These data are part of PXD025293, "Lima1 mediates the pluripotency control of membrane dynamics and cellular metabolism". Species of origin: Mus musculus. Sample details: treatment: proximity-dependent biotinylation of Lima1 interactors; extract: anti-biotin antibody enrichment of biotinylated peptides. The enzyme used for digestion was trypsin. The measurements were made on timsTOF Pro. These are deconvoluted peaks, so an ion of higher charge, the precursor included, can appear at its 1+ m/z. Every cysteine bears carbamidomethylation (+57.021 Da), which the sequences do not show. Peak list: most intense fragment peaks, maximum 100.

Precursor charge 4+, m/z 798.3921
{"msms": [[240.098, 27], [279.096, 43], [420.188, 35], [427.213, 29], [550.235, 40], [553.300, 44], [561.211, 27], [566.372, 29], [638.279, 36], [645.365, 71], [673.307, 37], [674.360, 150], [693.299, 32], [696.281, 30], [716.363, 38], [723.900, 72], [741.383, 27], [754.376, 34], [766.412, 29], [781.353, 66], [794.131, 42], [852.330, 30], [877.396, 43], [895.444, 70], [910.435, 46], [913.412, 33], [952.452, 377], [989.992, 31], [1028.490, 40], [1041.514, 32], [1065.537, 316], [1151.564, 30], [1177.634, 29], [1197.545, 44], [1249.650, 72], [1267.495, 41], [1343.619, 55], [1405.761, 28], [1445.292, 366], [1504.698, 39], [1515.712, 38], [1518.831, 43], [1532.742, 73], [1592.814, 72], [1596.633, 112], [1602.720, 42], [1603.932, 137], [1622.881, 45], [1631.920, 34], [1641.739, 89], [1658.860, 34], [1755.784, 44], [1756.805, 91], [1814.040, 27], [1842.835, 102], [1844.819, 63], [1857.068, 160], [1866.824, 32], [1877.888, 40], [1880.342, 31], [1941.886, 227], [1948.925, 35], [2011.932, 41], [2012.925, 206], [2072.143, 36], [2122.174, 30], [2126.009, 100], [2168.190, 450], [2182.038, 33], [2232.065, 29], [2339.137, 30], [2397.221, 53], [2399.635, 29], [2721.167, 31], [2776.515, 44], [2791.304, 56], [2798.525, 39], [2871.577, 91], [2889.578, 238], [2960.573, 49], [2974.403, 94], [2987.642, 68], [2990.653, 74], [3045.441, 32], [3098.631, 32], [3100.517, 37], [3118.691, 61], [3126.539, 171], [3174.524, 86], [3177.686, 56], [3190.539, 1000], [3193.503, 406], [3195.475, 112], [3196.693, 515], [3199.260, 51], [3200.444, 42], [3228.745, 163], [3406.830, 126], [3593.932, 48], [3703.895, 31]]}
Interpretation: SARPYVYDLIAVSNHYGAM(+15.99)GVGHYTAYAK (confident)
PTMs: oxidation on M19
Share of listed intensity explained: 34%
Cleavages seen: 14 of 28
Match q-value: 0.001
Source protein: Ubiquitin carboxyl-terminal hydrolase 4 (Usp4, P35123)
Protein positions: 858-886
Order not fixed by the main ion series: S1-V6, Y7-D8, Y16-G20, T25-K29
Interpreted peaks: 553.300 [y5], 716.363 [y6], 427.213 [y7^2], 910.435 [y8], 1504.698 [y14], 1641.739 [y15], 1755.784 [y16], 1842.835 [y17], 1941.886 [y18], 2012.925 [y19], 2126.009 [y20], 674.360 [b6], 952.452 [b8], 1065.537 [b9], 1249.650 [b11], 2182.038 [b20], 913.412 [y17-NH3^2], 1877.888 [y18-CH4SO], 1948.925 [y19-CH4SO], 794.131 [prec-NH3^4], 3190.539 [prec], 638.279 [int. PYVYD]